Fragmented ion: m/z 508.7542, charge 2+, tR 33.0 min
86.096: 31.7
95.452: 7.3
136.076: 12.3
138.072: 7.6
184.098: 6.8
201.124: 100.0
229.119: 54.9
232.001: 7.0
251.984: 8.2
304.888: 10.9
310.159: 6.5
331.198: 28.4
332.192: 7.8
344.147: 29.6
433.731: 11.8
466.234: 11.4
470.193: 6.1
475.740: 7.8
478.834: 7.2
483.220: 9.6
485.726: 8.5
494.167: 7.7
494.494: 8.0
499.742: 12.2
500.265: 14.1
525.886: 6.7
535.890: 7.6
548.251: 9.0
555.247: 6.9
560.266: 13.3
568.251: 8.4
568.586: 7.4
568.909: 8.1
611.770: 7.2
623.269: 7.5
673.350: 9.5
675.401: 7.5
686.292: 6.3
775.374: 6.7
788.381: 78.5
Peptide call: DLDLNDPSK
Estimated probability: 90%
Could also be: none
Mods: none
Elemental formula: C42H69N11O18
Precursor error: +11.4 ppm
Matched intensity: 59%
Backbone bonds with an ion: 4 of 8
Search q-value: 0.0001
Protein match: Large ribosomal subunit protein uL1 (rpl1P, I3R885)
Location: 33-41
Organism: Haloferax mediterranei
Measured neutral mass: 1015.494 Da
Residues whose order the peaks leave open: D1-L2, N5-D6, P7-K9
Peak assignments:
86.096 → imm(L/I)
201.124 → a2
229.119 → b2
331.198 → y3
344.147 → b3
499.742 → parent-H2O^2
560.266 → y5
673.350 → y6
686.292 → b6
788.381 → y7

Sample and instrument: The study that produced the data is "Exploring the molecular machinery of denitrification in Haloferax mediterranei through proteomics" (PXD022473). Species: Haloferax mediterranei ATCC 33500. Recorded for this sample: strain: R-4 (ATCC 33500); material: membrane fraction (detergent micelles); genotype: wild type; treatment: anaerobic with 50 mM nitrate (denitrifying); time: 6 days anaerobic incubation; medium: 20% salt water with 0.5% yeast extract; extract: Triton X-100 solubilised membrane proteins; method: reversed-phase peptide LC, positive ESI QTOF, Auto MS/MS. The digest was prepared with trypsin. Frag. method: CID.